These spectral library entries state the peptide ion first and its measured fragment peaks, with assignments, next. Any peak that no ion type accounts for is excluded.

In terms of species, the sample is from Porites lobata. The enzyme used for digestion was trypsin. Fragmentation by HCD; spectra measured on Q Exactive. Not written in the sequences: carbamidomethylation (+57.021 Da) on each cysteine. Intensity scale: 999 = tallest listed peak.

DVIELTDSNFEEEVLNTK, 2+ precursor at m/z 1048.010
147.11	150	y(1)
187.11	487	a(2)
197.13	116	internal LT-H2O
215.10	928	b(2)
215.14	262	internal LT
228.13	118	internal LN
243.13	838	internal IE
248.16	297	y(2)
310.18	103	b(3)-H2O
328.19	806	b(3)
345.18	104	y(3)-NH3
356.22	190	internal IEL
362.20	541	y(3)
429.23	170	a(4)
457.23	999	b(4)
475.29	632	y(4)
542.32	105	a(5)
570.31	243	b(5)
574.36	294	y(5)
671.36	123	b(6)
703.40	172	y(6)
832.44	199	y(7)
961.48	270	y(8)
1108.55	259	y(9)
1222.59	196	y(10)
1309.63	318	y(11)
1424.65	470	y(12)
1507.69	111	y(13)-H2O
1508.68	129	y(13)-NH3
1525.70	756	y(13)
1638.78	339	y(14)
1767.83	217	y(15)
Chance of being right: 99%

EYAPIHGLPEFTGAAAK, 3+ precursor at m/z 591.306
129.10	348	y(1)-H2O
130.09	256	y(1)-NH3
136.08	802	imm. Y
147.11	360	y(1)
195.09	216	internal HG
199.11	399	internal PE-CO
218.15	287	y(2)
227.10	664	internal PE
265.12	885	a(2)
275.10	346	b(2)-H2O
289.19	215	y(3)
405.22	282	internal PIHG
417.25	672	y(5)
437.23	270	y(9)-H2O^2
446.23	684	y(9)^2
518.29	793	y(6)
599.81	445	y(12)^2
665.36	927	y(7)
693.33	313	b(6)-H2O
750.36	633	b(7)-H2O
794.40	353	y(8)
863.44	999	b(8)-H2O
891.46	843	y(9)
1061.56	293	y(11)
1089.53	316	b(10)-H2O
Chance of being right: 99%

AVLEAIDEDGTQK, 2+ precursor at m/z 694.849
129.10	236	y(1)-H2O
130.09	115	y(1)-NH3
143.12	802	a(2)
147.11	289	y(1)
171.11	999	b(2)
185.16	168	internal VL-CO
201.12	121	internal ID-CO
213.16	184	internal VL
215.14	375	internal LE-CO
229.12	106	internal ID
243.13	623	internal LE
258.14	127	y(2)-NH3
284.20	372	b(3)
314.17	421	internal LEA
413.24	190	b(4)
433.24	296	y(4)
484.28	143	b(5)
548.27	158	y(5)
677.31	285	y(6)
792.34	693	y(7)
905.42	514	y(8)
976.46	780	y(9)
1087.49	108	y(10)-H2O
1105.50	401	y(10)
1218.58	282	y(11)
Chance of being right: 99%